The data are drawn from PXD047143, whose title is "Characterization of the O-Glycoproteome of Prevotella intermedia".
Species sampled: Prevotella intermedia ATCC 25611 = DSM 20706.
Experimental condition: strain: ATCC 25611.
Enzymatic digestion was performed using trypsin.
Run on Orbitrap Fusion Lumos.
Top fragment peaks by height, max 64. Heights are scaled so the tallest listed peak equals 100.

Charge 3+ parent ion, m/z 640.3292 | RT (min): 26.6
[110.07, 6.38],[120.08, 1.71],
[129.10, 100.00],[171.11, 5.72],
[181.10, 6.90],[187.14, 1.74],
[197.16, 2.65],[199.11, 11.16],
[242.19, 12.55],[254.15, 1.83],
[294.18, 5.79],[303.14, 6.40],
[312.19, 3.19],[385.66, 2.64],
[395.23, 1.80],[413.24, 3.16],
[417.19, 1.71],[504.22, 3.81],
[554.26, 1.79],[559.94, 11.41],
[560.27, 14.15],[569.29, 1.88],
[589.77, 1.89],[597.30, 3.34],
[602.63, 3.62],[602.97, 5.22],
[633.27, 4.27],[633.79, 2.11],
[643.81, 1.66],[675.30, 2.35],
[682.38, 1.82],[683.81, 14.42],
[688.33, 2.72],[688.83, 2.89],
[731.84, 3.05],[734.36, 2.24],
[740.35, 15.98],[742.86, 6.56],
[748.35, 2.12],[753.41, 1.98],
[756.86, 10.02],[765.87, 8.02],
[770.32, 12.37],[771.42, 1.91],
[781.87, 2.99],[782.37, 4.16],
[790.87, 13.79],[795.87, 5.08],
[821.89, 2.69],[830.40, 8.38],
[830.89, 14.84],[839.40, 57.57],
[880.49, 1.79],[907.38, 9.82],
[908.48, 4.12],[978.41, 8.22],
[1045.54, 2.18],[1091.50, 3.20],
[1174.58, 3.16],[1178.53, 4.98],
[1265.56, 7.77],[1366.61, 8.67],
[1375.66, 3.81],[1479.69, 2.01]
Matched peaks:
mz,ion
303.14,y2 +HF
417.19,y3 +N
504.22,y4 +S
770.32,y6 +HE
385.66,y6++
907.38,y7 +H
978.41,y8 +A
1091.50,y9 +L
1178.53,y10 +S
589.77,y10++
1265.56,y11 +S
1366.61,y12 +T
683.81,y12++
1479.69,y13 +I
740.35,y13++
790.87,y14++ +T
839.40,y15++ +P
559.94,y15+++
602.63,y16+++ +K
242.19,b2 +IK
675.30,y12-NH3++
731.84,y13-NH3++
781.87,y14-H2O++
782.37,y14-NH3++
830.40,y15-H2O++
830.89,y15-NH3++
171.11,internal PT-CO
181.10,internal PT-H2O
199.11,internal PT
294.18,internal PTI-H2O
312.19,internal PTI
413.24,internal PTIT
110.07,immonium H
120.08,immonium F
560.27,y15+++ isotope
602.97,y16+++ isotope
Ranked matches:
* IKPTITSSLAHHESNHF (99%)
Formula: C85H131N25O26
Calculated monoisotopic mass: 1917.9697 Da
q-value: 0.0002
Measured neutral mass: 1917.966 Da
Order not shown by the fragments: H12-E13, H16-F17